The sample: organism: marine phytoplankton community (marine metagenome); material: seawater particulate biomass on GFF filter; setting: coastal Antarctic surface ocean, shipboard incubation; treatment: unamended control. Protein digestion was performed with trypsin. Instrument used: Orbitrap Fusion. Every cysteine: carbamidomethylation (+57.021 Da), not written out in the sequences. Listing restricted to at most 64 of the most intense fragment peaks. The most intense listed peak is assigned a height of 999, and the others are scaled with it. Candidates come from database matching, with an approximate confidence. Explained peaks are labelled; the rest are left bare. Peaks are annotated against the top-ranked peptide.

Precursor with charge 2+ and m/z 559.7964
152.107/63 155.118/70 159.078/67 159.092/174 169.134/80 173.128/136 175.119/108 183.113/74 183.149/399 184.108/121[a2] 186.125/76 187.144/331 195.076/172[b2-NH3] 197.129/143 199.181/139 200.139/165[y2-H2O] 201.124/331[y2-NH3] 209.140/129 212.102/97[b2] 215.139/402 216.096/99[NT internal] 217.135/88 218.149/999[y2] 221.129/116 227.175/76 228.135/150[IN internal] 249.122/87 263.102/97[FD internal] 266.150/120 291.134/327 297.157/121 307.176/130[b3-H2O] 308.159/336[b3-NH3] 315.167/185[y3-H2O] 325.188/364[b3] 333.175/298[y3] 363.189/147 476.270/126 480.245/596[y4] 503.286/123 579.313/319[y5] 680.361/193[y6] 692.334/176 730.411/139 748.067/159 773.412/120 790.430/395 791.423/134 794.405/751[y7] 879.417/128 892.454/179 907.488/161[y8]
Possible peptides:
1) NPINTVFDAK (low)
2) NPLNTVFDAK (low)
Measured neutral mass: 1117.578 Da